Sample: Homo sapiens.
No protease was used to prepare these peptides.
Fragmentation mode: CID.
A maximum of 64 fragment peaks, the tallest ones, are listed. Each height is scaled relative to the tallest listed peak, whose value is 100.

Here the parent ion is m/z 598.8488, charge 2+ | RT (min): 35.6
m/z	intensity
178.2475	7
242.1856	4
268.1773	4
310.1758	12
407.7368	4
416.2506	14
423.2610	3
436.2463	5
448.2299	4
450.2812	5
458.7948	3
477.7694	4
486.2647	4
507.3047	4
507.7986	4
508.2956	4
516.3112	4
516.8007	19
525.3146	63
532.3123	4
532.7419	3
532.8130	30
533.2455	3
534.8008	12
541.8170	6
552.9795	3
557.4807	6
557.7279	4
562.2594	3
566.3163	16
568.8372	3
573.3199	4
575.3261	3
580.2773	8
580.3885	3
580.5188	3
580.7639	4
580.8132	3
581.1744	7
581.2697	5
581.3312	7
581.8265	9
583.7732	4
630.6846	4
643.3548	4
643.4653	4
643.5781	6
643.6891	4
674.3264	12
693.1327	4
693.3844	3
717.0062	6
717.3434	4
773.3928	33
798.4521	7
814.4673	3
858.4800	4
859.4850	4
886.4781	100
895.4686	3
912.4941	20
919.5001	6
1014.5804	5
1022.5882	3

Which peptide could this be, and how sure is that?
KRNYIRLSF
Confidence: 0.99

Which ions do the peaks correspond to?
912.4941	y7
416.2506	b6²⁺
534.8008	y8²⁺
798.4521	y6
1014.5804	b8-NH3
516.3112	b8²⁺
507.3047	b8-H2O²⁺
508.2956	b8-NH3²⁺ iso1
407.7368	b6-NH3²⁺
507.7986	b8-NH3²⁺
268.1773	b2-NH3
814.4673	b6-NH3
895.4686	y7-NH3
Another precursor seems to contribute: RQYPEVIKY [z=2] - y2 310.1758, y3 423.2610, b3 448.2299, b5 674.3264, b6 773.3928, b7 886.4781